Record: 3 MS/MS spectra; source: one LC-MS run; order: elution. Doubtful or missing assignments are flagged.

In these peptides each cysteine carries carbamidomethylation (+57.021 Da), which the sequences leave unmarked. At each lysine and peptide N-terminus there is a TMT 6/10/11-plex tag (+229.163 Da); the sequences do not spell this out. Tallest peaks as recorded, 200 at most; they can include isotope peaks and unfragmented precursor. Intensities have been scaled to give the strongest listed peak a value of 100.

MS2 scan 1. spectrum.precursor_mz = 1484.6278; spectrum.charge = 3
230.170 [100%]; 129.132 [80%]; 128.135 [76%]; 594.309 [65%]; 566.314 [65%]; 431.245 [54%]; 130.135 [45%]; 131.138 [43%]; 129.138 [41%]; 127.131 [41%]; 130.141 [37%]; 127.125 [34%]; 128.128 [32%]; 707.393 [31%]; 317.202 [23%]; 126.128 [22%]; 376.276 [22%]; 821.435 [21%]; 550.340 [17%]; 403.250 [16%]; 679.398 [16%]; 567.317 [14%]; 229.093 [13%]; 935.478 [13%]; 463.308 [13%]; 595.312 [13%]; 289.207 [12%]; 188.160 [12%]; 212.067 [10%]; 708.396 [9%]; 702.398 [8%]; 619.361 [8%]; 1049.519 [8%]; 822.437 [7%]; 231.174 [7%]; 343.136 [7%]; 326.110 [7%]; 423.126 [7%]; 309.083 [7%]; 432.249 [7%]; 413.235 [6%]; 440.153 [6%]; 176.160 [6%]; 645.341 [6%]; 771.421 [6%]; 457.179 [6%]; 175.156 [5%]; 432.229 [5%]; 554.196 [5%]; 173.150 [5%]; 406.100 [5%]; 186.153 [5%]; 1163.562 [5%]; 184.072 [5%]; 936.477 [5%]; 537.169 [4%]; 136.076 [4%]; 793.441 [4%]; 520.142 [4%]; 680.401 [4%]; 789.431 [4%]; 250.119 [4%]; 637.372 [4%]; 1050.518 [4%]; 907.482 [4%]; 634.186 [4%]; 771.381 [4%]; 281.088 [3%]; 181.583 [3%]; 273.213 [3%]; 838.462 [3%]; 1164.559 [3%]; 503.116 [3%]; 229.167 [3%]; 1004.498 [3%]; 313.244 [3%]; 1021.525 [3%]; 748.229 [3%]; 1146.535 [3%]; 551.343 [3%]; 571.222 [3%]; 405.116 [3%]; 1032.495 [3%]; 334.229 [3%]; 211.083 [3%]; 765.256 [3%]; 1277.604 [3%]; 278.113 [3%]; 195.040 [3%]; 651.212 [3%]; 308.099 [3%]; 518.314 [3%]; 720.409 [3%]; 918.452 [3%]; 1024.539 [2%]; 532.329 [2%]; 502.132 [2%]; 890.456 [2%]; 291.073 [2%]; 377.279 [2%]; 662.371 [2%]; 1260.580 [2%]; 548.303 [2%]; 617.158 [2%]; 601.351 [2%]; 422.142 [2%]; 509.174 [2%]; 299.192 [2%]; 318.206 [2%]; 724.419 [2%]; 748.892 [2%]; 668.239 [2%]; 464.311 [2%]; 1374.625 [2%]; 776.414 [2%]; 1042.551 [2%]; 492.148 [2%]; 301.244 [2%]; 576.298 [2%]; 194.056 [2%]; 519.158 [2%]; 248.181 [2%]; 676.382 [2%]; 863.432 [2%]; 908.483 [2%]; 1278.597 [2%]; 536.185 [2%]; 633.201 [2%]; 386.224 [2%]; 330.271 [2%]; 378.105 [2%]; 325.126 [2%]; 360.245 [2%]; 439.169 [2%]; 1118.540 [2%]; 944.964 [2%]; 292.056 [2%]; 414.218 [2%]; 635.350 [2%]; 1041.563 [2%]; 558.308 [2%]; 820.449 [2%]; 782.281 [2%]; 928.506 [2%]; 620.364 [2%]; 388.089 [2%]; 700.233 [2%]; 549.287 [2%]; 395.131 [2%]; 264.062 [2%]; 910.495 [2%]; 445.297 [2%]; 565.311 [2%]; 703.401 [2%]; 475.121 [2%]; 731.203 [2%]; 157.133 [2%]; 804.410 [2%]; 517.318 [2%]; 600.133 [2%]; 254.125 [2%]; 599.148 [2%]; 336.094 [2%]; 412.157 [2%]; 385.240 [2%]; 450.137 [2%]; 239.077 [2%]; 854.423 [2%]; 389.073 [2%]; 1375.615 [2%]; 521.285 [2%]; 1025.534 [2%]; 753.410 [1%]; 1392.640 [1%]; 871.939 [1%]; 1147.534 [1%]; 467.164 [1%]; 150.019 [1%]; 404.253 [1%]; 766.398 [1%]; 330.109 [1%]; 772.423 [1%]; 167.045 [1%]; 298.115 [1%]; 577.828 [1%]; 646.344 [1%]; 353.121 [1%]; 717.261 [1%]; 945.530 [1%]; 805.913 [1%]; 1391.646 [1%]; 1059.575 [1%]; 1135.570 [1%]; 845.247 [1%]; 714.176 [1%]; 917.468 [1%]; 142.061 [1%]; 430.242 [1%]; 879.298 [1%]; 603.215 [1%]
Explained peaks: none made
First choice: unassigned
Neutral mass: 4450.862 Da

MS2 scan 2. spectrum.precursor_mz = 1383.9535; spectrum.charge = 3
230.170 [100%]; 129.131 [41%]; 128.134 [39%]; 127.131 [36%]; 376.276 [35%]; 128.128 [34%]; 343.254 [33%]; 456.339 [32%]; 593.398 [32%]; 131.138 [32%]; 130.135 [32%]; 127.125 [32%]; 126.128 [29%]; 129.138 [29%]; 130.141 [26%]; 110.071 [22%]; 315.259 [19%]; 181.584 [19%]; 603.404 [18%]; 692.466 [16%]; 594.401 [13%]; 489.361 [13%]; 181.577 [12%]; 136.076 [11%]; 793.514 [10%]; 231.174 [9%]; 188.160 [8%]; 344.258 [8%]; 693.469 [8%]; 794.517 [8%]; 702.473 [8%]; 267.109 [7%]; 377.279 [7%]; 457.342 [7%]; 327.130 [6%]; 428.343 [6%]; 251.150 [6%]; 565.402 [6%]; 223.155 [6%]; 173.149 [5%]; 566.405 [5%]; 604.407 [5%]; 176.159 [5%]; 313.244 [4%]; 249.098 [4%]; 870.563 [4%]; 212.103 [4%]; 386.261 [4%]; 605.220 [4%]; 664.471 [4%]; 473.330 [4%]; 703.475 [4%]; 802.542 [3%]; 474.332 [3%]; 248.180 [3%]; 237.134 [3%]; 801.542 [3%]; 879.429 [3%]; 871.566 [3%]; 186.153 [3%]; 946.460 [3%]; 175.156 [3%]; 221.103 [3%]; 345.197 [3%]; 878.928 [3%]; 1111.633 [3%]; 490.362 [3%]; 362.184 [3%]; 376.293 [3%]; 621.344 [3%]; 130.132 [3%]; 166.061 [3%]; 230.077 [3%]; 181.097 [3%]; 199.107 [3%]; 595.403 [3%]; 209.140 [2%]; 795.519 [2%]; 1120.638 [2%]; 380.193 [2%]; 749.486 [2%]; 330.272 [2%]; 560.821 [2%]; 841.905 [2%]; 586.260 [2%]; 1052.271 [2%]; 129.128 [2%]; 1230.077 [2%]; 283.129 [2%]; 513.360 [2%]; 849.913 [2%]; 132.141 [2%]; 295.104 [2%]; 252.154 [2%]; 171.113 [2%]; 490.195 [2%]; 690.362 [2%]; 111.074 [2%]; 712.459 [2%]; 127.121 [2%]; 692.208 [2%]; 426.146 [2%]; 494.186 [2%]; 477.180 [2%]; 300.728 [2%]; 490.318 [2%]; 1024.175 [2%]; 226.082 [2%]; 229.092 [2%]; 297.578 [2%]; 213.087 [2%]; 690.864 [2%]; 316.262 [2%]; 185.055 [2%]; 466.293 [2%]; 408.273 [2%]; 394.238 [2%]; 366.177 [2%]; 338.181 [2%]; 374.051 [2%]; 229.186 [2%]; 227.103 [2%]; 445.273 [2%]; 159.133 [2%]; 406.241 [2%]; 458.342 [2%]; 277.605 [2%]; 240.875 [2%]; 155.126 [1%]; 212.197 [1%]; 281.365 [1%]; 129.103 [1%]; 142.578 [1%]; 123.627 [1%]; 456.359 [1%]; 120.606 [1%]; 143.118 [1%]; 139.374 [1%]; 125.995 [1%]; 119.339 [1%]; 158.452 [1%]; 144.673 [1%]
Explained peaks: none made
First choice: no peptide assigned
Neutral mass: 4148.839 Da

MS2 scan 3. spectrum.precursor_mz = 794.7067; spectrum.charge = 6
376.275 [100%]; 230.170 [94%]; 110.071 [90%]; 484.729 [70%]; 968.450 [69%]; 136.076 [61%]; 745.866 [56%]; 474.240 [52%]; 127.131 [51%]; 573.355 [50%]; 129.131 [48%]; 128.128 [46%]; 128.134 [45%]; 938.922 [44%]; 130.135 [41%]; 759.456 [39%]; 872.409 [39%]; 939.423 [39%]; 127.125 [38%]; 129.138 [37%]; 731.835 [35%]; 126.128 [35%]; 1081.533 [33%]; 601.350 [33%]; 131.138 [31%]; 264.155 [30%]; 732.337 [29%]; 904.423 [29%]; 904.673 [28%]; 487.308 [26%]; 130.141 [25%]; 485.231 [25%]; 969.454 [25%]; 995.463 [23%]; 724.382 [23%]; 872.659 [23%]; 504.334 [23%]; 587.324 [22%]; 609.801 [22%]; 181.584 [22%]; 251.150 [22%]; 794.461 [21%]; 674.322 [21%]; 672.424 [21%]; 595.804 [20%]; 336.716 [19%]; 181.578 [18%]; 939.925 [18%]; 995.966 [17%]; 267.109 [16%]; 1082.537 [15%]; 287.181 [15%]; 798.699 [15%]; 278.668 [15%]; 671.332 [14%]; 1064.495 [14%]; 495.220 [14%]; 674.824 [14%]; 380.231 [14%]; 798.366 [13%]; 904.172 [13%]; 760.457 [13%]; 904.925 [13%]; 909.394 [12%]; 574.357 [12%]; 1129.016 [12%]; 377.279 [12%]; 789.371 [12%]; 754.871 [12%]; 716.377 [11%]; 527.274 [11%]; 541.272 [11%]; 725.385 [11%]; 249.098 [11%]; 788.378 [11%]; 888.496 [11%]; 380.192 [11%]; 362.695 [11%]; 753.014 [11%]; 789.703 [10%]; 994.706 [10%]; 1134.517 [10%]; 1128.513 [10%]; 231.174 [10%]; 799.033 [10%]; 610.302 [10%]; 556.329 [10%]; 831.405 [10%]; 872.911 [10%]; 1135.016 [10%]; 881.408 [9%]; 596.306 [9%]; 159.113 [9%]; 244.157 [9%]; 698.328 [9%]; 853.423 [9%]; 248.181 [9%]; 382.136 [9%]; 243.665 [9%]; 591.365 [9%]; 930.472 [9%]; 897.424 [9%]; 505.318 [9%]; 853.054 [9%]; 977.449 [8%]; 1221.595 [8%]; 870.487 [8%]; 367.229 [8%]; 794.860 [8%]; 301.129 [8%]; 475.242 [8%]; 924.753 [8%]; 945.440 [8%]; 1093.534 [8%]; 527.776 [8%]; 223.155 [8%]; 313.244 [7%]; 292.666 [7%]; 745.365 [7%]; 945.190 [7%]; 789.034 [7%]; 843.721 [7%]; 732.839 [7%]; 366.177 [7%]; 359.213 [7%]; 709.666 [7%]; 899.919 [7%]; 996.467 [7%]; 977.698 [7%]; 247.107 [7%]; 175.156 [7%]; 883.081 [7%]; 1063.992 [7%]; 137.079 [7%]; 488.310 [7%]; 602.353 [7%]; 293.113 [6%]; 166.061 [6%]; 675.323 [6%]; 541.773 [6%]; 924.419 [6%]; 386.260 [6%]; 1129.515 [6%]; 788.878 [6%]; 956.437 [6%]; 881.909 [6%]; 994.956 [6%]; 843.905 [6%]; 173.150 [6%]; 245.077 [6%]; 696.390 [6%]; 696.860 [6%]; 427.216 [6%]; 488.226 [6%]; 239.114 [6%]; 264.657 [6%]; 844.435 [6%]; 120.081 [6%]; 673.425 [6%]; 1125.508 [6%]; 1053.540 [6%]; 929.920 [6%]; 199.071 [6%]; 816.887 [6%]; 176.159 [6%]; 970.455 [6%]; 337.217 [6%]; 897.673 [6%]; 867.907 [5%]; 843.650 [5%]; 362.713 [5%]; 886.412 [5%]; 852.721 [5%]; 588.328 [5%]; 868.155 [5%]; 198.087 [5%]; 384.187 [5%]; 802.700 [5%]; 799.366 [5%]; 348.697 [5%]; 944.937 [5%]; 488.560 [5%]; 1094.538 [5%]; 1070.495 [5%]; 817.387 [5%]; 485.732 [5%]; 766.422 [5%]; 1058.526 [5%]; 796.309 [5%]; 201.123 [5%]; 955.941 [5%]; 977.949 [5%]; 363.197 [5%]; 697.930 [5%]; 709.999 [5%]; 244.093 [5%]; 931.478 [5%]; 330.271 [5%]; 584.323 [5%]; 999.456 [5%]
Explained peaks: none made
First choice: no peptide assigned
Neutral mass: 4762.197 Da

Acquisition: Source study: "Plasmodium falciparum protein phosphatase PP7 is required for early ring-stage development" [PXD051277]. Sample organism: Plasmodium falciparum 3D7. Saponin-lysed schizont pellets, urea lysis, LysC/trypsin digestion, TMT10plex labelling and pooling, SMOAC (TiO2 then Fe-NTA) phosphopeptide enrichment, basic reversed-phase fractionation; Orbitrap Eclipse with HCD MS2 or SPS-MS3 acquisition. Experimental condition: strain: 3D7 DiCre PP7-HA:loxP; material: schizonts (saponin-lysed parasite pellet); medium: RPMI 1640 with Albumax II in human erythrocytes; extract: SMOAC phosphopeptide enrichment, basic reversed-phase fractionation; tmt channels: vehicle (DMSO) vs rapamycin-induced PP7 disruption, 5 each; fraction: fraction 4. For digestion, trypsin was used. Instrument = Orbitrap Eclipse; fragmentation = HCD.